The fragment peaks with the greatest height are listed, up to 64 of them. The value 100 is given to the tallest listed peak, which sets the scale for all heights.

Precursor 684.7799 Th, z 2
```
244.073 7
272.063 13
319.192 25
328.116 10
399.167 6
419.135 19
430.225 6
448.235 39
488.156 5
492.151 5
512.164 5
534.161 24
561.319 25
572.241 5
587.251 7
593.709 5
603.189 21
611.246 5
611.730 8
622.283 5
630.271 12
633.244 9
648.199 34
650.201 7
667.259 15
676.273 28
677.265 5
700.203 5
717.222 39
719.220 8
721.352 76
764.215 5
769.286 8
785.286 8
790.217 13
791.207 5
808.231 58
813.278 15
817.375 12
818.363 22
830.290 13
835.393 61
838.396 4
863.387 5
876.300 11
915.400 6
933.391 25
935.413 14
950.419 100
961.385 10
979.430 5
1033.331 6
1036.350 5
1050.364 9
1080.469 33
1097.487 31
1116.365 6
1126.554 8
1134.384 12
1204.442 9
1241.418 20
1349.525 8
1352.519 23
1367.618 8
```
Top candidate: (-17.03)-QC(+57.02)FDNC(+57.02)LETAK [almost certain, 99%]
Mods: cyclisation to pyroglutamate on the N-terminus, carbamidomethylation on C2 and carbamidomethylation on C6; Chemical formula: C56H85N15O21S2; Mass error: -2.4 ppm; Explained intensity: 65%; Cleavages seen: 7 of 10; Protein: Glutamate dehydrogenase (PDIGIT_LOCUS11818, A0A9W4UM32); Protein's organism: Periconia digitata; Precursor neutral mass: 1367.545 Da
Annotated peaks: 950.419 y8, 721.352 y6, 835.393 y7, 808.231 b6, 448.235 y4, 648.199 b5, 1080.469 y9-NH3, 1097.487 y9, 676.273 prec-NH3++, 319.192 y3, 561.319 y5, 933.391 y8-NH3, 534.161 b4, 818.363 y7-NH3, 419.135 b3, 790.217 b6-H2O, 272.063 b2, 817.375 y7-H2O, 1134.384 b9-NH3, 1204.442 b10-H2O, 1050.364 b8, 244.073 a2, 430.225 y4-H2O, 1033.331 b8-NH3, 791.207 b6-NH3

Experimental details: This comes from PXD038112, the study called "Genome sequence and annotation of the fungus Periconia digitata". The biological material was derived from Periconia digitata. Conditions of this sample: strain: Y3 (CNCM I-4278); material: mycelium. The sample was digested using trypsin. Measured on timsTOF Pro.